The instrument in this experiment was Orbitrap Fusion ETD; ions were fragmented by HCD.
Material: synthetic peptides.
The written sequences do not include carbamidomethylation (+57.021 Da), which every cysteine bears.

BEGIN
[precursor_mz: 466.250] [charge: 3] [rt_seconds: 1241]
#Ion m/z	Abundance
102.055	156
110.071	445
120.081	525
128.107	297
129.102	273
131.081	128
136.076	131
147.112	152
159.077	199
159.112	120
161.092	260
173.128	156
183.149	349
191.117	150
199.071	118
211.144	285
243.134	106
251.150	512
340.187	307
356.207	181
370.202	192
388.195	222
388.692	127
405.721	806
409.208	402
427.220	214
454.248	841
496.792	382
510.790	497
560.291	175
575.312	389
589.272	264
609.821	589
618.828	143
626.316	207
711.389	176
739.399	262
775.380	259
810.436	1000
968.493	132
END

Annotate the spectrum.
161.092 is y2; 251.150 is b2; 626.316 is b5; 739.399 is b6; 370.202 is b6++; 810.436 is b7; 405.721 is b7++; 454.248 is b8++; 510.790 is b9++; 575.312 is b10++; 618.828 is b11++; 609.821 is b11-H2O++; 131.081 is internal SA-CO; 159.077 is internal SA; 183.149 is internal PL-CO; 211.144 is internal PL; 243.134 is internal LE; 340.187 is internal PLE; 427.220 is internal PLES; 102.055 is immonium E; 110.071 is immonium H

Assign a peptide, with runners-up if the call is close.
#1 LHHTHIAPLESAA (almost certain)